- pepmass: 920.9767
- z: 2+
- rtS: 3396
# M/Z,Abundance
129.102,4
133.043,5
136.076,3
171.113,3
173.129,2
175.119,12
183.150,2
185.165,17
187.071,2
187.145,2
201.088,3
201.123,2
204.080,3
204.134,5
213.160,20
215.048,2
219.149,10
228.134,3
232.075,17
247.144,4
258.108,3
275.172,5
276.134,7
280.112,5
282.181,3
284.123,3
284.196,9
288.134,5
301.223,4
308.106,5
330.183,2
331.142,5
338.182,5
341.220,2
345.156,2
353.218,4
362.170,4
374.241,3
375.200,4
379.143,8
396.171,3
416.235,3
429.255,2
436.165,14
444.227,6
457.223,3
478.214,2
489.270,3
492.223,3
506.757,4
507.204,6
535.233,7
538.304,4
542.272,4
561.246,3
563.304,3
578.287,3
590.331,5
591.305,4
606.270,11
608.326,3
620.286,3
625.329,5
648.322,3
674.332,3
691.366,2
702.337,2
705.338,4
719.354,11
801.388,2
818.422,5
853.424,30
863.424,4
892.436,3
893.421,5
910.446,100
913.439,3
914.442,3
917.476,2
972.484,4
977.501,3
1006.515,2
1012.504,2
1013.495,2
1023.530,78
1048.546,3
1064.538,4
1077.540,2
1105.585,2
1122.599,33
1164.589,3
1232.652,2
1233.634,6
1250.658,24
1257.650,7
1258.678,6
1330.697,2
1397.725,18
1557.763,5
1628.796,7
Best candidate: LVAC(+57.02)FQVIGPMSSIYR - secure
PTMs: carbamidomethylation on C4 | Formula: C83H133N21O22S2 | Calculated monoisotopic mass: 1839.9375 Da | Mass error: +0.7 ppm | Cleavages seen: 12 of 15 | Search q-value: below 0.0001 | Organism: Frankia alni
Ions assigned:
133.04  Imm-C(cam)
136.08  Imm-Y
171.11  internal VA
173.13  internal SI-CO
175.12  y1
185.17  a2
201.12  internal SI
204.08  internal AC(+57.02)-CO
213.16  b2
228.13  internal QV
232.08  internal AC(+57.02)
276.13  internal FQ
280.11  internal C(+57.02)F-CO
284.20  b3
308.11  internal C(+57.02)F
331.14  internal VAC(+57.02)
338.18  y2
341.22  internal QVI
375.20  internal FQV
379.14  internal AC(+57.02)F
416.24  a4
436.17  internal C(+57.02)FQ
444.23  b4
478.21  internal VAC(+57.02)F
507.20  internal AC(+57.02)FQ
535.23  internal C(+57.02)FQV
538.30  y4
625.33  y5
719.35  b6
818.42  b7
853.42  y7
892.44  y8-H2O
893.42  y8-NH3
910.45  y8
1023.53  y9
1122.60  y10
1232.65  y11-H2O
1233.63  y11-NH3
1250.66  y11
1397.73  y12
1557.76  y13
1628.80  y14

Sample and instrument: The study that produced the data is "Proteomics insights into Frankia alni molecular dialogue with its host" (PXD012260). The specimen is from Frankia alni ACN14a. Conditions of this sample: strain: ACN14a. Proteins were subjected to digestion with trypsin. Acquired on Q Exactive.